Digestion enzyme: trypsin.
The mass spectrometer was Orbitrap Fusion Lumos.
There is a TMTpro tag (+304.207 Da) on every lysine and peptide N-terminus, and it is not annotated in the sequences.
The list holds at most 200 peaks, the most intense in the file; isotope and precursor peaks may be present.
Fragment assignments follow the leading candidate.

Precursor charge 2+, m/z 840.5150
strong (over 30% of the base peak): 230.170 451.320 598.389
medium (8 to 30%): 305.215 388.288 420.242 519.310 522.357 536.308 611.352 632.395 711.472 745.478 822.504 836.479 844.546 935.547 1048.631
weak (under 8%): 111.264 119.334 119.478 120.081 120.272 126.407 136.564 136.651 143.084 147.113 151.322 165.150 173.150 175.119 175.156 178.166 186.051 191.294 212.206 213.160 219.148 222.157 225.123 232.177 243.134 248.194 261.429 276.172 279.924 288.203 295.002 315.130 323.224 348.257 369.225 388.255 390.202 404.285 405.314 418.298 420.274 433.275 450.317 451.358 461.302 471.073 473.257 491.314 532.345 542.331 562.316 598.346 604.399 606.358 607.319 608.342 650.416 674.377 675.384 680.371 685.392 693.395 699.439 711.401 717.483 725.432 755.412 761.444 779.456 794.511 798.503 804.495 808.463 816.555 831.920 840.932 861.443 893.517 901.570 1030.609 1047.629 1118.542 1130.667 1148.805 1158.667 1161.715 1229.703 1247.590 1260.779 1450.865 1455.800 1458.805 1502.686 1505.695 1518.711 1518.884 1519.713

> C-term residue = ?
Lysine [K].

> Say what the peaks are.
y1 +K = 451.320, y2 +A = 522.357, y3 +Q = 650.416, y4 +E = 779.456, y5 +G = 836.479, y6 +V = 935.547, y7 +L = 1048.631, y8 +I = 1161.715, y9 +V = 1260.779, b1 +D = 420.242, b2 +V = 519.310, b3 +I = 632.395, b4 +L = 745.478, b5 +V = 844.546, b6 +G = 901.570, b7 +E = 1030.609, b8 +Q = 1158.667, b9 +A = 1229.703, y4-H2O = 761.444, a2 = 491.314, a3 = 604.399, a4 = 717.483, a5 = 816.555, a8 = 1130.667, internal-VI = 213.160, internal-GEQ = 315.130, whole tag = 305.215

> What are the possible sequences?
DVILVGEQAK
Confidence: secure, 99%
Lower-ranked matches: none